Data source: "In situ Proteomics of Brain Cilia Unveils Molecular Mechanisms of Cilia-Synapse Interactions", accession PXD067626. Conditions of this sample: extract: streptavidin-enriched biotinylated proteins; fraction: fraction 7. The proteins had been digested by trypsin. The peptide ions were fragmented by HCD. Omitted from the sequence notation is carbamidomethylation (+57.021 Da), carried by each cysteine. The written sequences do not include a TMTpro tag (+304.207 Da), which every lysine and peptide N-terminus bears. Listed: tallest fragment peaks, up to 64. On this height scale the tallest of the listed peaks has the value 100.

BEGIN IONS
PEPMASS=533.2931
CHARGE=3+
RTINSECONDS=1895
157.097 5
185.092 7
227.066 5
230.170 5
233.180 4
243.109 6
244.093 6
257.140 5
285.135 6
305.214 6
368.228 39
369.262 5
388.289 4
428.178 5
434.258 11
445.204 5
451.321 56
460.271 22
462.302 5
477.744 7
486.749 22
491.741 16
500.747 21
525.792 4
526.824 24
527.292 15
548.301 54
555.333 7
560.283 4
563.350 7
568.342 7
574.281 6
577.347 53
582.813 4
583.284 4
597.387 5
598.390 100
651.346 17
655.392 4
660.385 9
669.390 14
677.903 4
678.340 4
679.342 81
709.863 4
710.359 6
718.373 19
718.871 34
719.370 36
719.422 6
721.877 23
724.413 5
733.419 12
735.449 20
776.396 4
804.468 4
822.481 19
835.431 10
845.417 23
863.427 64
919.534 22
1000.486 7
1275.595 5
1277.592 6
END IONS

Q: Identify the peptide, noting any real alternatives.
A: ENMPSHFK, 99%

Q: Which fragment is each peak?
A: 157.097 [PS-CO internal], 185.092 [PS internal], 257.140 [HF-CO internal], 285.135 [HF internal], 305.214 [intact tag], 368.228 [y3 2+], 434.258 [b1], 451.321 [y1], 460.271 [y5 2+], 491.741 [b6-H2O 2+], 500.747 [b6 2+], 525.792 [y6 2+], 527.292 [precursor-H2O 3+], 548.301 [b2], 574.281 [b7 2+], 582.813 [y7 2+], 598.390 [y2], 651.346 [a3], 679.342 [b3], 735.449 [y3], 776.396 [b4], 804.468 [y4-H2O], 822.481 [y4], 835.431 [a5], 845.417 [b5-H2O], 863.427 [b5], 919.534 [y5], 1000.486 [b6]

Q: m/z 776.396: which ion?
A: Identity of m/z 776.396: b4 - the first 4 residues (ENMP), charge 1+.

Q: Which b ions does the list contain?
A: b1, b2, b3, b4, b5, b6 and b7.

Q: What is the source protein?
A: Phosphatidylinositol 5-phosphate 4-kinase type-2 alpha (Pip4k2a, O70172), residues 82 to 89.